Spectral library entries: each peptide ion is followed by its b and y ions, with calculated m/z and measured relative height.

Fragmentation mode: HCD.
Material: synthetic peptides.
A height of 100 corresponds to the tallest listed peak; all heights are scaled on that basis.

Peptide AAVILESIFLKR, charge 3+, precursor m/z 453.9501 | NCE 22
#1 143.081 = 21 [b2]
#2 175.119 = 2 [y1]
#3 242.150 = 19 [b3]
#4 282.187 = 1 [y4++]
#5 303.214 = 1 [y2]
#6 338.729 = 1 [y5++]
#7 355.234 = 4 [b4]
#8 382.245 = 4 [y6++]
#9 416.298 = 1 [y3]
#10 446.766 = 14 [y7++]
#11 468.318 = 1 [b5]
#12 503.308 = 84 [y8++]
#13 559.850 = 100 [y9++]
#14 563.366 = 5 [y4]
#15 597.361 = 1 [b6]
#16 609.384 = 86 [y10++]
#17 644.903 = 14 [y11++]
#18 676.450 = 1 [y5]
#19 684.393 = 1 [b7]
#20 763.482 = 5 [y6]
#21 892.525 = 5 [y7]
#22 1005.609 = 3 [y8]
#23 1118.693 = 1 [y9]

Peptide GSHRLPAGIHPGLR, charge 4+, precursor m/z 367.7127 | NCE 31
#1 145.061 = 2 [b2]
#2 175.119 = 21 [y1]
#3 219.614 = 13 [b4++]
#4 221.642 = 70 [y4++]
#5 276.156 = 7 [b5++]
#6 282.120 = 3 [b3]
#7 288.203 = 5 [y2]
#8 290.172 = 11 [y5++]
#9 306.515 = 1 [y9+++]
#10 324.682 = 3 [b6++]
#11 345.224 = 61 [y3]
#12 360.201 = 5 [b7++]
#13 375.224 = 4 [y7++]
#14 388.712 = 12 [b8++]
#15 396.244 = 5 [y11+++]
#16 410.743 = 8 [y8++]
#17 438.221 = 21 [b4]
#18 441.930 = 5 [y12+++]
#19 442.277 = 100 [y4]
#20 445.254 = 4 [b9++]
#21 459.269 = 8 [y9++]
#22 551.305 = 8 [b5]
#23 579.336 = 13 [y5]
#24 692.420 = 2 [y6]
#25 719.395 = 4 [b7]
#26 749.442 = 8 [y7]
#27 776.416 = 28 [b8]
#28 820.479 = 5 [y8]
#29 889.500 = 11 [b9]

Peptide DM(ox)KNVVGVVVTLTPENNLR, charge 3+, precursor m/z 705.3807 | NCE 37
#1 175.119 = 42 [y1]
#2 371.696 = 14 [y6++]
#3 430.221 = 14 [b8++]
#4 516.289 = 12 [y4]
#5 604.276 = 8 [b5]
#6 645.331 = 10 [y5]
#7 703.344 = 13 [b6]
#8 742.384 = 100 [y6]
#9 760.366 = 12 [b7]
#10 843.432 = 32 [y7]
#11 859.434 = 31 [b8]
#12 956.516 = 19 [y8]
#13 958.503 = 7 [b9]
#14 1057.564 = 29 [y9]
#15 1057.571 = 29 [b10]
#16 1156.632 = 12 [y10]

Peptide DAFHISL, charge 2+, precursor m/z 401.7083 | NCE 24
#1 110.071 = 4 [immonium H]
#2 132.102 = 51 [y1]
#3 187.071 = 45 [b2]
#4 219.134 = 32 [y2]
#5 292.645 = 2 [b5++]
#6 308.676 = 2 [y5++]
#7 332.218 = 3 [y3]
#8 334.140 = 1 [b3]
#9 336.161 = 13 [b6++]
#10 344.195 = 9 [y6++]
#11 469.277 = 14 [y4]
#12 471.199 = 30 [b4]
#13 584.283 = 30 [b5]
#14 616.345 = 100 [y5]
#15 671.315 = 64 [b6]
#16 687.382 = 6 [y6]

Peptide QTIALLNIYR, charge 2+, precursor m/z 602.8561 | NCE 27
#1 175.119 = 8 [y1]
#2 230.114 = 23 [b2]
#3 338.182 = 13 [y2]
#4 339.700 = 1 [y5++]
#5 343.198 = 7 [b3]
#6 414.235 = 7 [b4]
#7 431.761 = 3 [y7++]
#8 451.266 = 9 [y3]
#9 488.303 = 3 [y8++]
#10 527.319 = 2 [b5]
#11 565.309 = 55 [y4]
#12 640.403 = 1 [b6]
#13 678.393 = 100 [y5]
#14 754.446 = 1 [b7]
#15 791.477 = 66 [y6]
#16 862.515 = 90 [y7]
#17 867.530 = 1 [b8]
#18 975.599 = 61 [y8]
#19 1076.646 = 8 [y9]

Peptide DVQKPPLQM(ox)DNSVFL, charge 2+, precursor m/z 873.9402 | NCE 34
#1 132.102 = 9 [y1]
#2 215.103 = 66 [b2]
#3 279.170 = 100 [y2]
#4 343.161 = 65 [b3]
#5 471.256 = 10 [b4]
#6 527.273 = 3 [b9++]
#7 568.309 = 14 [b5]
#8 685.324 = 8 [b12++]
#9 694.341 = 3 [y6]
#10 778.446 = 15 [b7]
#11 808.393 = 3 [b14++]
#12 816.427 = 4 [y14++]
#13 906.504 = 22 [b8]
#14 1053.540 = 8 [b9]
#15 1168.567 = 4 [b10]
#16 1276.624 = 8 [y11]
#17 1369.642 = 3 [b12]
#18 1404.719 = 3 [y12]

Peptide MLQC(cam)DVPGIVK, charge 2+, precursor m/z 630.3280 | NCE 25
#1 147.113 = 10 [y1]
#2 245.132 = 36 [b2]
#3 246.181 = 19 [y2]
#4 359.265 = 1 [y3]
#5 373.190 = 33 [b3]
#6 416.287 = 5 [y4]
#7 444.236 = 2 [y8++]
#8 508.266 = 98 [y9++]
#9 513.340 = 100 [y5]
#10 533.221 = 7 [b4]
#11 564.808 = 27 [y10++]
#12 612.408 = 19 [y6]
#13 648.248 = 8 [b5]
#14 727.435 = 33 [y7]
#15 747.316 = 15 [b6]
#16 844.369 = 1 [b7]
#17 887.466 = 90 [y8]
#18 901.391 = 1 [b8]
#19 1014.475 = 8 [b9]
#20 1015.524 = 55 [y9]
#21 1113.543 = 3 [b10]
#22 1128.608 = 5 [y10]